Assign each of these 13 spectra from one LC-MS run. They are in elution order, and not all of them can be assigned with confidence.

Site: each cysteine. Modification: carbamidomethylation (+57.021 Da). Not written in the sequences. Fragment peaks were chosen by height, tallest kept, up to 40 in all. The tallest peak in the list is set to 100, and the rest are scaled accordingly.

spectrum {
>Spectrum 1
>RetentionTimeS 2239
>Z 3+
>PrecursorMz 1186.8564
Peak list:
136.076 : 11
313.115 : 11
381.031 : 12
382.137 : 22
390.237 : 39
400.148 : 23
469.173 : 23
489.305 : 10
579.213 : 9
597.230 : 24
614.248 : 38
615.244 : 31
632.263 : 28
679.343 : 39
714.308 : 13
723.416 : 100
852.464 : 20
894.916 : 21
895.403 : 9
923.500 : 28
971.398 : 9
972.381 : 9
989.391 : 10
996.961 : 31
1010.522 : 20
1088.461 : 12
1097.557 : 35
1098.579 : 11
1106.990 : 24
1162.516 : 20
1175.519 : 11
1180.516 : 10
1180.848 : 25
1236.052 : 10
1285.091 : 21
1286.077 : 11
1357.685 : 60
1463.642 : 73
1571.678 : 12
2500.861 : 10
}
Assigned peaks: immonium Y = 136.076 | b(4)-NH3 = 313.115 | y(4) = 390.237 | b(5)-NH3 = 400.148 | y(5) = 489.305 | b(7)-H2O = 614.248 | b(7)-NH3 = 615.244 | b(7) = 632.263 | y(13)²⁺ = 679.343 | y(7) = 723.416 | y(8) = 852.464 | y(18)²⁺ = 894.916 | y(9) = 923.500 | b(10)-H2O = 971.398 | b(10)-NH3 = 972.381 | b(10) = 989.391 | y(20)²⁺ = 996.961 | y(10) = 1010.522 | b(11) = 1088.461 | y(11) = 1097.557 | y(22)²⁺ = 1106.990 | y(23)-H2O²⁺ = 1162.516 | precursor-H2O³⁺ = 1180.516 | precursor-NH3³⁺ = 1180.848 | y(25)²⁺ = 1285.091 | y(13) = 1357.685 | y(28)²⁺ = 1463.642
Potential peptides: {"QGSGSSQPMEVQEGYGFGSGDDPYSSAEPHVSGVK selected as M+1": "fairly high, 90%"}
Residues whose order the peaks leave open: Q1-Q7, P8-E10, Q12-E13, G14-Y15, G16-F17, G18-D22, P23-Y24, P29-H30, S32-K35

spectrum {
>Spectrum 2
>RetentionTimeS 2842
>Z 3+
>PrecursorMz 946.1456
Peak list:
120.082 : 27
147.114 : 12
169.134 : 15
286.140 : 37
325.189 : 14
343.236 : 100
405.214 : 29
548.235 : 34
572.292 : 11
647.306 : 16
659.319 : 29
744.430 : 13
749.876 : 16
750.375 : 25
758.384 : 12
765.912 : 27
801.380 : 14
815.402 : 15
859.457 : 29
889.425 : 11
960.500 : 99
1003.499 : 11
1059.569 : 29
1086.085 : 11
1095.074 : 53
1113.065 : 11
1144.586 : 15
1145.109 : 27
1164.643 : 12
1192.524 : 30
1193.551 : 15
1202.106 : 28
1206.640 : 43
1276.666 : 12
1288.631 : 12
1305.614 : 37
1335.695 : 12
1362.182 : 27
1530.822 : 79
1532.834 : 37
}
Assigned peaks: immonium F = 120.082 | y(1) = 147.114 | b(3) = 286.140 | internal-PVQ = 325.189 | y(3) = 343.236 | b(5) = 548.235 | b(6) = 647.306 | y(7) = 744.430 | y(14)²⁺ = 765.912 | b(15)²⁺ = 815.402 | y(8) = 859.457 | y(9) = 960.500 | y(10) = 1059.569 | y(20)²⁺ = 1095.074 | b(11) = 1192.524 | y(22)²⁺ = 1202.106 | y(11) = 1206.640 | b(12) = 1305.614 | y(14) = 1530.822
Potential peptides: {"LGDFDVSYASHIPVQFVTDQSSVPVK selected as M+1": "fairly high, 90%"}
Residues whose order the peaks leave open: L1-D3, S7-H11, P13-Q15, Q20-V23, P24-V25

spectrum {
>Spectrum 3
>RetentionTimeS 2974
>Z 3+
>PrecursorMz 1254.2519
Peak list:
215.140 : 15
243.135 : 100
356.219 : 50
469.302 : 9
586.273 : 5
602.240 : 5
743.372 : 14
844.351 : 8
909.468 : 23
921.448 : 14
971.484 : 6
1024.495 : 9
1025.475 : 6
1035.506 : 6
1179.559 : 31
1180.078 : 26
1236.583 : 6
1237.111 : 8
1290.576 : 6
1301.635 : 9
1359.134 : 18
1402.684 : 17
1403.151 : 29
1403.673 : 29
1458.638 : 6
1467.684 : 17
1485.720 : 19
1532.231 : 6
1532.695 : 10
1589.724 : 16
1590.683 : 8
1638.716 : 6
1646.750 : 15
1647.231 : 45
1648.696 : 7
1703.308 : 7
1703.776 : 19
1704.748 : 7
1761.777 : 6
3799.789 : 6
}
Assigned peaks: a(2) = 215.140 | b(2) = 243.135 | b(3) = 356.219 | b(4) = 469.302 | y(12)²⁺ = 743.372 | y(7) = 909.468 | y(15)²⁺ = 921.448 | y(8) = 1024.495 | y(17)²⁺ = 1035.506 | y(20)²⁺ = 1179.559 | y(22)²⁺ = 1301.635 | y(23)²⁺ = 1359.134 | y(12) = 1485.720
Potential peptides: {"IEIIDDEESDMISNSEVEQVNSFLDYKNEEVK": "fairly high, 90%"}
Residues whose order the peaks leave open: I1-E2, D5-S9, M11-I12, S13-S15, E16-V17, E18-V20, N21-L24, Y26-K32

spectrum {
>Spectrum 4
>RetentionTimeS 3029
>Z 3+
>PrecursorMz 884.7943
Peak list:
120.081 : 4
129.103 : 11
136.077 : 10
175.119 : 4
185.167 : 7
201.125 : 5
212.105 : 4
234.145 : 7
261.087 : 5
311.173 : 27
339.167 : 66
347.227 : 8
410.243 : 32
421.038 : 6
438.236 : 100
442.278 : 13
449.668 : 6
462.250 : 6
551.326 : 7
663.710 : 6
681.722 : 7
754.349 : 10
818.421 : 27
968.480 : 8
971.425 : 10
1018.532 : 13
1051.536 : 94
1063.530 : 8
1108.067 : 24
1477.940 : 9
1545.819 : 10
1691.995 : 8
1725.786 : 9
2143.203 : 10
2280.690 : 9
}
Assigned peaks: y(1)-H2O = 129.103 | internal-LS = 201.125 | y(2) = 234.145 | a(3) = 311.173 | b(3) = 339.167 | y(3) = 347.227 | a(4) = 410.243 | b(4) = 438.236 | y(4) = 462.250 | b(5) = 551.326 | y(7) = 818.421 | y(9) = 1018.532 | y(19)²⁺ = 1051.536 | y(20)²⁺ = 1108.067 | y(14) = 1545.819
Potential peptides: {"(pyro)-QNIVLPSDEKGELDLSLENLDLSK": "fairly high, 90%"}
Residues whose order the peaks leave open: Q1-I3, P6-K10, G11-L15, S16-L17, E18-L20, S23-K24

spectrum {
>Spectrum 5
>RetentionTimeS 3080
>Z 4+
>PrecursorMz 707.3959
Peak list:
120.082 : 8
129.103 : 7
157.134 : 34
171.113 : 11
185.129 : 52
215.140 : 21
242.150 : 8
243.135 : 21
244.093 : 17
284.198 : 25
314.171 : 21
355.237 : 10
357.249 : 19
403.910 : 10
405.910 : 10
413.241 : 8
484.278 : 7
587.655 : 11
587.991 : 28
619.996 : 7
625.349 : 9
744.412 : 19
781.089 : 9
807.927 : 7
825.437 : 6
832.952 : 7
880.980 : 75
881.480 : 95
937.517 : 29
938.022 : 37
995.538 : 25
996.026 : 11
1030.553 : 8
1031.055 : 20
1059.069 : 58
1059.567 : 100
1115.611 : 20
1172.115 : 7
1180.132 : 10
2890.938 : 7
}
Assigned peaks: y(1)-H2O = 129.103 | a(2) = 157.134 | internal-AV = 171.113 | b(2) = 185.129 | internal-LE-CO = 215.140 | internal-AVA = 242.150 | internal-LE = 243.135 | internal-GAD = 244.093 | b(3) = 284.198 | internal-ALE = 314.171 | b(4) = 355.237 | y(3) = 357.249 | internal-VALE = 413.241 | y(15)³⁺ = 587.655 | y(16)³⁺ = 625.349 | b(22)³⁺ = 781.089 | y(7)-NH3 = 825.437 | y(15)²⁺ = 880.980 | y(24)³⁺ = 881.480 | y(16)²⁺ = 937.517 | y(16)²⁺+i = 938.022 | y(18)²⁺ = 1030.553 | y(19)²⁺ = 1059.069 | y(19)²⁺+i = 1059.567 | y(20)²⁺ = 1115.611 | y(21)²⁺ = 1180.132
Potential peptides: {"IAVALEIGADLPSNHVIDRWLGEPIK": "fairly high, 90%"}
Residues whose order the peaks leave open: I1-A2, A9-D10, P12-G22, P24-K26

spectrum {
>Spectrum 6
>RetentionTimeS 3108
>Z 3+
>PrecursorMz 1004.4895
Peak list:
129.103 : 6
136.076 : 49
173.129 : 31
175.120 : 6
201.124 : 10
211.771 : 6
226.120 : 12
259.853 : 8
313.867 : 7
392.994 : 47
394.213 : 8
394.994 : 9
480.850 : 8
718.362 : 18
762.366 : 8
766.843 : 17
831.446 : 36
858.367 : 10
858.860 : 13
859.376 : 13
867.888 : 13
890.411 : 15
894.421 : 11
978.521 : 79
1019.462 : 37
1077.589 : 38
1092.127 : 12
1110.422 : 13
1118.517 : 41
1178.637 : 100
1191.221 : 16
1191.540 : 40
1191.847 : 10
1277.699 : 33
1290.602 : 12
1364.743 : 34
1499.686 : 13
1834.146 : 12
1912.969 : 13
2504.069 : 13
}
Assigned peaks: y(1)-H2O = 129.103 | immonium Y = 136.076 | internal-VT-CO = 173.129 | internal-VT = 201.124 | y(6) = 718.362 | b(6) = 762.366 | b(13)²⁺ = 766.843 | y(7) = 831.446 | b(15)-H2O²⁺ = 858.367 | b(15)-NH3²⁺ = 858.860 | b(7) = 890.411 | y(8) = 978.521 | b(8) = 1019.462 | y(9) = 1077.589 | b(9) = 1118.517 | y(10) = 1178.637 | y(11) = 1277.699 | y(12) = 1364.743
Potential peptides: {"YYNAHIQEVGNENNSVTVFIEELAEK selected as M+1": "medium, 75%", "YYNAHIQEVGN(deam)ENNSVTVFIEELAEK": "very low, 10%", "something else": "very low, 15%"}

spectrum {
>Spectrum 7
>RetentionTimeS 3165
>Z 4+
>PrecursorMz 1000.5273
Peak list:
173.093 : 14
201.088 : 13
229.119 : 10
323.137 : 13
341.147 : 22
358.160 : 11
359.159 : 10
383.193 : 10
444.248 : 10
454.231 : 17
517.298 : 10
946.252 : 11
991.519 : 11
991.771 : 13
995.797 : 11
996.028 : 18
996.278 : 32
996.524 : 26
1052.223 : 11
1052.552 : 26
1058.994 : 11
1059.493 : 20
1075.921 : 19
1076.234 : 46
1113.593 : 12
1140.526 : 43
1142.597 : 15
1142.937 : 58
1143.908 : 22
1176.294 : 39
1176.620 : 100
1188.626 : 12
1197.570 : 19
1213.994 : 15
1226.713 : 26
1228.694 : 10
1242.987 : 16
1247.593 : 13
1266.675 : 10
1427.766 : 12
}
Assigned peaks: a(2) = 173.093 | b(2) = 201.088 | b(4)-H2O = 341.147 | b(4) = 359.159 | b(5)-H2O = 454.231 | y(4) = 517.298 | precursor-NH3⁴⁺ = 996.028 | precursor-NH3⁴⁺+i = 996.278 | precursor-NH3⁴⁺+2i = 996.524 | y(28)³⁺ = 1052.223 | y(28)³⁺+i = 1052.552 | y(29)³⁺ = 1075.921 | y(30)³⁺ = 1113.593 | y(31)³⁺ = 1142.597 | y(31)³⁺+i = 1142.937 | y(32)³⁺ = 1176.294 | y(32)³⁺+i = 1176.620 | y(33)³⁺ = 1213.994 | y(11) = 1226.713 | y(34)³⁺ = 1242.987 | y(35)³⁺ = 1266.675
Potential peptides: {"EAASLTSLADSVHLQTPLHMAIAYNHPDVVSVILEQK selected as M+1": "medium, 75%", "EAASLTSLADSVHLQTPLHMAIAYN(deam)HPDVVSVILEQK": "very low, 5%", "something else": "very low, 20%"}

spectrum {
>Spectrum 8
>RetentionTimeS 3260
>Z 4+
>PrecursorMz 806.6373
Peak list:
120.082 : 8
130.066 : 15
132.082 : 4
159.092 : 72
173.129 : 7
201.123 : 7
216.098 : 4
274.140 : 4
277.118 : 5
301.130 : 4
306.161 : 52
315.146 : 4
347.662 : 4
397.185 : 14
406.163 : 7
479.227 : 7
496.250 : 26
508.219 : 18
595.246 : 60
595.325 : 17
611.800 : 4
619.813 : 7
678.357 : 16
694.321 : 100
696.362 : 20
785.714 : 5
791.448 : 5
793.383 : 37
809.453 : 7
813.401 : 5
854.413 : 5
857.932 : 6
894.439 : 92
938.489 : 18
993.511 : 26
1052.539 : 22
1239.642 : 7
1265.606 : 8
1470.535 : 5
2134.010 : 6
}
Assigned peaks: immonium F = 120.082 | immonium W = 159.092 | internal-VT-CO = 173.129 | internal-VT = 201.123 | internal-SQ = 216.098 | internal-VSS = 274.140 | internal-FE = 277.118 | internal-NW = 301.130 | y(2) = 306.161 | internal-WQ = 315.146 | y(6)²⁺ = 347.662 | b(4) = 397.185 | internal-FEE = 406.163 | b(5)-NH3 = 479.227 | b(5) = 496.250 | y(4) = 508.219 | y(5) = 595.246 | b(6) = 595.325 | b(7)-H2O = 678.357 | y(6) = 694.321 | b(7) = 696.362 | b(8)-H2O = 791.448 | y(7) = 793.383 | b(8) = 809.453 | y(8) = 894.439 | b(9) = 938.489 | y(9) = 993.511 | b(10) = 1052.539 | y(12) = 1265.606
Potential peptides: {"NPNAVVTLENWQFEEWGSQVTVVSSDMR selected as M+1": "fairly high, 90%"}
Residues whose order the peaks leave open: N1-A4, W11-W16, G17-Q19, S25-D26, M27-R28

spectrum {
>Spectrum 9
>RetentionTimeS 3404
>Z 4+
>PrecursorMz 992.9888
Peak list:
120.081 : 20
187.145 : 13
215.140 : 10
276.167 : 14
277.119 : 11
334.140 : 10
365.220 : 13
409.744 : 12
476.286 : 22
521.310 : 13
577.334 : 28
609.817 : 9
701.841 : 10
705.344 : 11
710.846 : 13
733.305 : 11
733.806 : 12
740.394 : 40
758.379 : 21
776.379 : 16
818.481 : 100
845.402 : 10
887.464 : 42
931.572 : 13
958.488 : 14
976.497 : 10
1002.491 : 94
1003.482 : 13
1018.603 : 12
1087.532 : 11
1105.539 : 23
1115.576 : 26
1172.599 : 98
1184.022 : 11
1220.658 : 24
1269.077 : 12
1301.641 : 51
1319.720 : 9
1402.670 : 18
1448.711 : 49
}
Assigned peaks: immonium F = 120.081 | y(3) = 365.220 | y(8)²⁺ = 409.744 | y(5) = 521.310 | b(11)²⁺ = 733.305 | b(11)²⁺+i = 733.806 | y(8) = 818.481 | y(9) = 931.572 | y(10) = 1018.603 | b(20)²⁺ = 1184.022 | y(12) = 1220.658 | b(22)²⁺ = 1269.077 | y(13) = 1319.720
Potential peptides: {"PYWHQSMFWSDLGPDVGYEAIGLVDSSLPTVGVFAK": "fairly high, 90%"}
Residues whose order the peaks leave open: P1-D11, L12-A20, I21-G22, D25-S26, P29-V31, G32-V33, F34-K36

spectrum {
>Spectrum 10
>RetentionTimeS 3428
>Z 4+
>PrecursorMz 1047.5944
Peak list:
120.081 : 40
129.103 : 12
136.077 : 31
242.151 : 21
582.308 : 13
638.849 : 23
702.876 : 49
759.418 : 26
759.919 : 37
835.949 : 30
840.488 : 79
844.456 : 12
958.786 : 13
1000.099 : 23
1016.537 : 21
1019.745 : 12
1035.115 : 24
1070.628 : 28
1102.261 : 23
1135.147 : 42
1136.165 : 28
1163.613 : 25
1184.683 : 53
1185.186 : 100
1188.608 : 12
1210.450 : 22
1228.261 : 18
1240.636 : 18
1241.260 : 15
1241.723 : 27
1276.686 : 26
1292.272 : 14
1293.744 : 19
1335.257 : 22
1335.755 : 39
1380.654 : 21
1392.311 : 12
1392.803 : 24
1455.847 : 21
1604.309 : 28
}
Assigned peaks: immonium F = 120.081 | y(1)-H2O = 129.103 | internal-QL = 242.151 | b(10)²⁺ = 582.308 | b(11)²⁺ = 638.849 | b(12)²⁺ = 702.876 | b(13)²⁺ = 759.418 | b(13)²⁺+i = 759.919 | y(8) = 840.488 | b(15)-H2O²⁺ = 844.456 | b(9) = 1016.537 | y(19)²⁺ = 1035.115 | y(20)²⁺ = 1070.628 | y(21)²⁺ = 1135.147 | b(10) = 1163.613 | y(22)²⁺ = 1184.683 | y(22)²⁺+i = 1185.186 | b(11) = 1276.686 | y(25)²⁺ = 1335.257 | y(25)²⁺+i = 1335.755 | b(25)²⁺ = 1392.803 | y(27)²⁺ = 1455.847
Potential peptides: {"QTQLNRGFAFIQLSTIVEAAQLLQILQALHPPLTIDGK selected as M+1": "fairly high, 90%"}
Residues whose order the peaks leave open: Q1-A9, S14-I16, A20-I25, L26-H30, P31-K38

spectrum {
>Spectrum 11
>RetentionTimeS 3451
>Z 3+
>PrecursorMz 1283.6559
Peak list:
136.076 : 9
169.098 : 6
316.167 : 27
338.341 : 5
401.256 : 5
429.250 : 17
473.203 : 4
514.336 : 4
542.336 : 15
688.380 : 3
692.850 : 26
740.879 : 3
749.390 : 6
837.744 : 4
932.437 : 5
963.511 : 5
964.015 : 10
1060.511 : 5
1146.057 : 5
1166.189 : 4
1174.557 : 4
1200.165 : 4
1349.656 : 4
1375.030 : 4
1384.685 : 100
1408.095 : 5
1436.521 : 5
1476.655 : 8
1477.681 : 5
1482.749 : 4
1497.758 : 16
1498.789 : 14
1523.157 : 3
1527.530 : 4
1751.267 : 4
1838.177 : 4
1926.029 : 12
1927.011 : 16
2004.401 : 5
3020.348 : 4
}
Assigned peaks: immonium Y = 136.076 | internal-PA = 169.098 | internal-PAF = 316.167 | internal-LPAF = 429.250 | b(5) = 473.203 | internal-PAFLL = 542.336 | y(6) = 688.380 | y(12)²⁺ = 692.850 | y(13)-NH3²⁺ = 740.879 | y(13)²⁺ = 749.390 | y(8) = 932.437 | y(17)²⁺ = 963.511 | y(17)²⁺+i = 964.015 | y(9) = 1060.511 | y(10) = 1174.557 | y(12) = 1384.685 | y(13) = 1497.758 | y(17) = 1926.029
Potential peptides: {"NSEAAMLQELNFGAYLGLPAFLLPLNQEDNTNLAR selected as M+1": "low, 45%", "NSEAAMLQELN(deam)FGAYLGLPAFLLPLNQEDNTNLAR": "very low, 25%", "NSEAAMLQ(deam)ELNFGAYLGLPAFLLPLNQEDNTNLAR": "very low, 20%"}

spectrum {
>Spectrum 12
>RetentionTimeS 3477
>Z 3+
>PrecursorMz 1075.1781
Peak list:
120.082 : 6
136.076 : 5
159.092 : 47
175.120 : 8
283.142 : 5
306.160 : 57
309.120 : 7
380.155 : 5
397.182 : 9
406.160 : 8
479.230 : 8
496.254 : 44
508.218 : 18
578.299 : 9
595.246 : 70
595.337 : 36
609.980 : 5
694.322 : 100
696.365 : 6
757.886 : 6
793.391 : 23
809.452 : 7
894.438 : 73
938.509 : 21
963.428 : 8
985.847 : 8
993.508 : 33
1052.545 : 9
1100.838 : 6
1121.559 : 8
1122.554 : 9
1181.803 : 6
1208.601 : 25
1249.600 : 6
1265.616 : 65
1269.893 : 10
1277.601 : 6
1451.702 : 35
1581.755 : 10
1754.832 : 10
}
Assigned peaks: immonium F = 120.082 | immonium W = 159.092 | y(1) = 175.120 | internal-PNA = 283.142 | y(2) = 306.160 | b(3)-NH3 = 309.120 | b(4)-NH3 = 380.155 | b(4) = 397.182 | internal-FEE = 406.160 | b(5)-NH3 = 479.230 | b(5) = 496.254 | y(4) = 508.218 | b(6)-NH3 = 578.299 | y(5) = 595.246 | y(6) = 694.322 | b(7) = 696.365 | y(7) = 793.391 | b(8) = 809.452 | y(8) = 894.438 | b(9) = 938.509 | y(9) = 993.508 | b(10) = 1052.545 | y(10) = 1121.559 | y(10)+i = 1122.554 | y(11) = 1208.601 | y(12) = 1265.616 | y(13) = 1451.702 | b(15)-NH3 = 1754.832
Potential peptides: {"NPNAVVTLENWQFEEWGSQVTVVSSDMR selected as M+1": "medium, 75%", "NPNAVVTLENWQ(deam)FEEWGSQVTVVSSDMR": "very low, 10%"}

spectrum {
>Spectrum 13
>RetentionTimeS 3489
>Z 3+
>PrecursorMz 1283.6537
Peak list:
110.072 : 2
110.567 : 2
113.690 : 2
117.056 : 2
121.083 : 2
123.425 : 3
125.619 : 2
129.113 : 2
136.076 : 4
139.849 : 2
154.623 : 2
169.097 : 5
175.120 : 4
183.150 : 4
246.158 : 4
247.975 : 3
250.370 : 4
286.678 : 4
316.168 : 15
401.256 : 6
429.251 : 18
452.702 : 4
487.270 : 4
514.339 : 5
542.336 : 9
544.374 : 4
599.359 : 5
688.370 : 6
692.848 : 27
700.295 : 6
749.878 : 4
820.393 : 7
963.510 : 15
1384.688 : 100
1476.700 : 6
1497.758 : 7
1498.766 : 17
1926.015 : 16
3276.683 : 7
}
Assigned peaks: immonium R = 129.113 | immonium Y = 136.076 | internal-PA = 169.097 | y(1) = 175.120 | y(2) = 246.158 | internal-AML = 316.168 | internal-LPAF = 429.251 | internal-PAFLL = 542.336 | y(6) = 688.370 | y(12)²⁺ = 692.848 | b(7)-NH3 = 700.295 | y(17)²⁺ = 963.510 | y(12) = 1384.688 | b(14) = 1476.700 | y(13) = 1497.758 | y(13)+i = 1498.766 | y(17) = 1926.015
Potential peptides: {"NSEAAMLQELNFGAYLGLPAFLLPLNQEDNTNLAR selected as M+1": "low, 60%", "something else": "low, 40%"}

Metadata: The analysed material came from Homo sapiens. The sample was digested using trypsin. MS2 fragmentation method: HCD.